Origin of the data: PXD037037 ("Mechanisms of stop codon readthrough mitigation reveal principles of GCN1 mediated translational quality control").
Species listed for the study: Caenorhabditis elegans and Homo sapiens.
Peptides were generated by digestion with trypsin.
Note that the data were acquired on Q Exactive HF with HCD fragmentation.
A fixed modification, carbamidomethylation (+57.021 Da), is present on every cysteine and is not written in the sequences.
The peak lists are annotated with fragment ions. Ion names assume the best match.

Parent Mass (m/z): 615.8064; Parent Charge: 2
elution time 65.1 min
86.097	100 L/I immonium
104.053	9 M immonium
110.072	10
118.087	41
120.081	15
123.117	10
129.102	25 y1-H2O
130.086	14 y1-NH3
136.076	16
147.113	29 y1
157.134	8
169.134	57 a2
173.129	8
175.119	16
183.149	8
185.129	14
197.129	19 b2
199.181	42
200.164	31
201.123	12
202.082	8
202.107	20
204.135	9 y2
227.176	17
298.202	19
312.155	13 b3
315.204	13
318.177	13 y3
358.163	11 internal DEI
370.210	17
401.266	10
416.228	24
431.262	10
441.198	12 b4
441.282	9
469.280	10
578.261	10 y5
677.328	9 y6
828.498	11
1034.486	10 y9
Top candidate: PVDEIVMENGK - 99%
Precursor mass error: +1.7 ppm
Share of listed intensity explained: 46%
Protein match: Rab GDP dissociation inhibitor (gdi-1, Q2V4S2)
Protein's organism: Caenorhabditis elegans
Precursor neutral mass: 1229.598 Da
Stretches of unproven order: P1-V2, M7-E8